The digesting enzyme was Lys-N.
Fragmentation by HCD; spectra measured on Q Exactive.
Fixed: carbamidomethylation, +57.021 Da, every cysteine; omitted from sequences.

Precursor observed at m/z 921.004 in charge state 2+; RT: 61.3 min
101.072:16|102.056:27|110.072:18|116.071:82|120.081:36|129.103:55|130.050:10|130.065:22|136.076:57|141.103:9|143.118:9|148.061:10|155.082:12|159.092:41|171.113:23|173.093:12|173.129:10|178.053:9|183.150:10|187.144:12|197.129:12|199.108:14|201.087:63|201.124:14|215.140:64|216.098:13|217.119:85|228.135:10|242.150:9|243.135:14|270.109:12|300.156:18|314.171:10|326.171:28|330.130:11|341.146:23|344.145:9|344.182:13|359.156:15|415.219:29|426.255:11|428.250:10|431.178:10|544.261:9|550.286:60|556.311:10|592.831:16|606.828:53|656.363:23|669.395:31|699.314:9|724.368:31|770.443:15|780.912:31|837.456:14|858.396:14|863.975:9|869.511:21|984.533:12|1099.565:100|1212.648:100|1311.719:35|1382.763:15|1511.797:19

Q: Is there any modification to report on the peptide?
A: No, none to report.

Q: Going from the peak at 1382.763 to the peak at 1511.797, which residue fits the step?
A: Taking the difference yields 129.034, in agreement with glutamate (E), residue mass 129.043.

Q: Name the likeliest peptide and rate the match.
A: KGLEQITVDDLVAEITP 99%

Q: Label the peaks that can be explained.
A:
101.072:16 [immonium Q]|102.056:27 [immonium E]|110.072:18 [unassigned]|116.071:82 [y1]|120.081:36 [unassigned]|129.103:55 [unassigned]|130.050:10 [unassigned]|130.065:22 [unassigned]|136.076:57 [unassigned]|141.103:9 [unassigned]|143.118:9 [GL-28 internal]|148.061:10 [unassigned]|155.082:12 [unassigned]|159.092:41 [unassigned]|171.113:23 [GL internal]|173.093:12 [AE-28 internal]|173.129:10 [TV-28 internal]|178.053:9 [unassigned]|183.150:10 [unassigned]|187.144:12 [IT-28 internal]|197.129:12 [IT-18 internal]|199.108:14 [y2-18]|201.087:63 [AE internal]|201.124:14 [TV internal]|215.140:64 [IT internal]|216.098:13 [unassigned]|217.119:85 [y2]|228.135:10 [unassigned]|242.150:9 [QI internal]|243.135:14 [LE internal]|270.109:12 [unassigned]|300.156:18 [GLE internal]|314.171:10 [AEI internal]|326.171:28 [EIT-18 internal]|330.130:11 [VDD internal]|341.146:23 [unassigned]|344.145:9 [DDL internal]|344.182:13 [EIT internal]|359.156:15 [unassigned]|415.219:29 [AEIT internal]|426.255:11 [b8-18^2+]|428.250:10 [b4]|431.178:10 [TVDD internal]|544.261:9 [unassigned]|550.286:60 [b10^2+]|556.311:10 [b5]|592.831:16 [unassigned]|606.828:53 [b11^2+]|656.363:23 [b12^2+]|669.395:31 [b6]|699.314:9 [unassigned]|724.368:31 [unassigned]|770.443:15 [b7]|780.912:31 [unassigned]|837.456:14 [unassigned]|858.396:14 [unassigned]|863.975:9 [unassigned]|869.511:21 [b8]|984.533:12 [b9]|1099.565:100 [b10]|1212.648:100 [b11]|1311.719:35 [b12]|1382.763:15 [b13]|1511.797:19 [b14]

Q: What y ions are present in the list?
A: y1 and y2.

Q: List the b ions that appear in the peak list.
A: b4, b5, b6, b7, b8, b9, b10, b11, b12, b13 and b14.

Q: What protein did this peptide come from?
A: Uncharacterized protein (BOX15_Mlig015358g1, A0A267EGZ7), residues 55 to 71; it is shared, with other genes numbering 1.

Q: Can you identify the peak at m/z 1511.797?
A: The ion observed at m/z 1511.797 is b14. It represents the first 14 residues (KGLEQITVDDLVAE), charge 1+.